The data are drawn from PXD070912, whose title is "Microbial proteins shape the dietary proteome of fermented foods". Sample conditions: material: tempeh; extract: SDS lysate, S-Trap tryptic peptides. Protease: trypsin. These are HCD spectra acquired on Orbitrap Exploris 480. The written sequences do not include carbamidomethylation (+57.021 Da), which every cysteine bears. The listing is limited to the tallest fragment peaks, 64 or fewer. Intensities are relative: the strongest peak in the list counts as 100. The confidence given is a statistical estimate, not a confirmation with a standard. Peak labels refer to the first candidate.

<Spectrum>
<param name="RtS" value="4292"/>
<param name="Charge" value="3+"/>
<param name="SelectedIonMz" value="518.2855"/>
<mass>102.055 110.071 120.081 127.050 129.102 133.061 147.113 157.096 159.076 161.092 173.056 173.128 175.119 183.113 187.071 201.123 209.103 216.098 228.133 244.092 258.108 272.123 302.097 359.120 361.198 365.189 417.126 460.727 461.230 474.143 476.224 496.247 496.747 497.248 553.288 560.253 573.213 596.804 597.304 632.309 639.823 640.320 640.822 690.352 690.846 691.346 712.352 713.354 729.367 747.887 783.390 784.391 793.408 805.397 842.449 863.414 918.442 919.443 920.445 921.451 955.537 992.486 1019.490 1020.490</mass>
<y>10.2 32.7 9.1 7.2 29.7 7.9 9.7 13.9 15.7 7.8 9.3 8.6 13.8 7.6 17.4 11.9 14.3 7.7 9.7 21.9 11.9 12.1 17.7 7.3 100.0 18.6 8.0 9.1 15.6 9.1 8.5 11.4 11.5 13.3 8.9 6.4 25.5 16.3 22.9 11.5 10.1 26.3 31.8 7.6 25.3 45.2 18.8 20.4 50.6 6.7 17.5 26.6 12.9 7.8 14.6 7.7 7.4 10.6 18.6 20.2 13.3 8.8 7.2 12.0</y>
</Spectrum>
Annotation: imm E (102.055); imm H (110.071); imm F (120.081); y1-18 (129.102); y1 (147.113); b2 (228.133); y6(2+) (365.189); y5 (632.309); y6 (729.367); y7 (842.449); y8 (955.537)
ID: INEGALLLPHFNSK
Probability correct: 0.90
Molecular formula: C71H113N19O20 | Error: -4.0 ppm | Cleavages seen: 6 of 13 | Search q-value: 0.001 | Peptide ends: one end was not made by the enzyme